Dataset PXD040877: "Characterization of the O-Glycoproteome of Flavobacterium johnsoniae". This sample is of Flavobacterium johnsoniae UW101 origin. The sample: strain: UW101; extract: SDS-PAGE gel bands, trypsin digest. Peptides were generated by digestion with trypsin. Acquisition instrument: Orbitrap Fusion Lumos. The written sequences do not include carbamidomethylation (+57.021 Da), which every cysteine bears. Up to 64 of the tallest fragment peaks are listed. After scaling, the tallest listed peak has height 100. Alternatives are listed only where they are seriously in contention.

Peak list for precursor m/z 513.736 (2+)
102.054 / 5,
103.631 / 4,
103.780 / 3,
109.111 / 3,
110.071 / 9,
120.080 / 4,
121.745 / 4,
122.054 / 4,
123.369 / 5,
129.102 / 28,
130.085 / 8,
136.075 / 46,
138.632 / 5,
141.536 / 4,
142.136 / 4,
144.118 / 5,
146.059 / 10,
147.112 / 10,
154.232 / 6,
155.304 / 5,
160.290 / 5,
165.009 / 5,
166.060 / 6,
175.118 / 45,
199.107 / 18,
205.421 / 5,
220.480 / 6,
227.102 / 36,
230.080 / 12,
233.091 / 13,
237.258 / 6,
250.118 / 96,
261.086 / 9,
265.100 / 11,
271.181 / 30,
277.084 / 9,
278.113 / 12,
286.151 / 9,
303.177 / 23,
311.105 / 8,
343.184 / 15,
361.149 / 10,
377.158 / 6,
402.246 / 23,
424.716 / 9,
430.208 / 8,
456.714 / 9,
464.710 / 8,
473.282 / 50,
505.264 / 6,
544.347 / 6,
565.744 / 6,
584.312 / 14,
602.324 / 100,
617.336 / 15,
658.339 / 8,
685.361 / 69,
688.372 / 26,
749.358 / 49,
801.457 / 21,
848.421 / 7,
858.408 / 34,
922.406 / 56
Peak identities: 102.054 -> imm. E, 136.075 -> imm. Y, 175.118 -> y1, 250.118 -> a2, 261.086 -> b2-NH3, 277.084 -> internal-M(ox)E, 278.113 -> b2, 286.151 -> y2-NH3, 303.177 -> y2, 311.105 -> internal-YM(ox), 361.149 -> b3-CH4SO, 402.246 -> y3, 424.716 -> y7-CH4SO²⁺, 456.714 -> y7²⁺, 473.282 -> y4, 584.312 -> y5-H2O, 602.324 -> y5, 685.361 -> y6-CH4SO, 749.358 -> y6, 848.421 -> y7-CH4SO
Leading candidate: NYM(ox)EAVQR (confidence 99%)
PTMs: oxidation on M3 | Calculated monoisotopic mass: 1025.4600 Da | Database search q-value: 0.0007 | Protein: RagB/SusD domain protein (Fjoh_4561, A5FB55) | Organism: Flavobacterium johnsoniae | Observed mass: 1025.457 Da | Stretches of unproven order: none